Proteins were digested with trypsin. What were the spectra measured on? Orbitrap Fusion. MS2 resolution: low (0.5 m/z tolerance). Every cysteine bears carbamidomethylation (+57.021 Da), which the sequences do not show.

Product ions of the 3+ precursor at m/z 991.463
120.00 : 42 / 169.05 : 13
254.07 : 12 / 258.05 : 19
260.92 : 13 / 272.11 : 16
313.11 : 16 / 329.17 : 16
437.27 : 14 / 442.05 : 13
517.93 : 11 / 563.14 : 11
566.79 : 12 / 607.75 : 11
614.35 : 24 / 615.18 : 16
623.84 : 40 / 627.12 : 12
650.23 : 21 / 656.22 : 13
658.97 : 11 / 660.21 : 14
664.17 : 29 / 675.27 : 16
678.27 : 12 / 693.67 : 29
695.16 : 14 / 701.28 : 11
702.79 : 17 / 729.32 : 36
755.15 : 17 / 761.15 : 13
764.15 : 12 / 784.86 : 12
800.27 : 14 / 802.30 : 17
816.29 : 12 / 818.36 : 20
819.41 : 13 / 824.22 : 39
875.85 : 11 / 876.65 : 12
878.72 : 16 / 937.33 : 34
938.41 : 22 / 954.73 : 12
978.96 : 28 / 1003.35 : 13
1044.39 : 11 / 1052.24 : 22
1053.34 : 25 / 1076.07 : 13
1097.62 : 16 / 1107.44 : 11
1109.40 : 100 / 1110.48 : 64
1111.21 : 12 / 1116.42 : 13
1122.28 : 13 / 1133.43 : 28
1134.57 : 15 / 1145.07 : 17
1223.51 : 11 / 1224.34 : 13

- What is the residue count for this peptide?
  A total of 29 residues.

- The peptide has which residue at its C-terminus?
  R, arginine.

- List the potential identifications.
  IAQEGDVSDSMLASAAGFIGDLCTSFGPR - 99%

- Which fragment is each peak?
  imm F (120.00) | y2-H2O (254.07) | y2 (272.11) | b3 (313.11) | y3 (329.17) | b4 (442.05) | y5 (563.14) | b6 (614.35) | b12^2 (623.84) | y6 (664.17) | b7-H2O (695.16) | b14^2 (702.79) | b15-H2O^2 (729.32) | y15^2 (784.86) | b8 (800.27) | b17^2 (802.30) | y7 (824.22) | b18^2 (875.85) | y8 (937.33) | y8 iso1 (938.41) | y9 (1052.24) | y10 (1109.40) | y10 iso1 (1110.48) | b11-NH3 (1116.42) | b11 (1133.43) | b11 iso1 (1134.57)

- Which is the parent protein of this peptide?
  Importin subunit beta (Fs(2)Ket, O18388, Drosophila melanogaster), residues 810 to 838.

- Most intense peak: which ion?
  m/z 1109.40 is assigned as y10, that is, the last 10 residues (GDLCTSFGPR), charge 1+.

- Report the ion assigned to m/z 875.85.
  Ion b18^2 is the peak at m/z 875.85: the first 18 residues (IAQEGDVSDSMLASAAGF), charge 2+.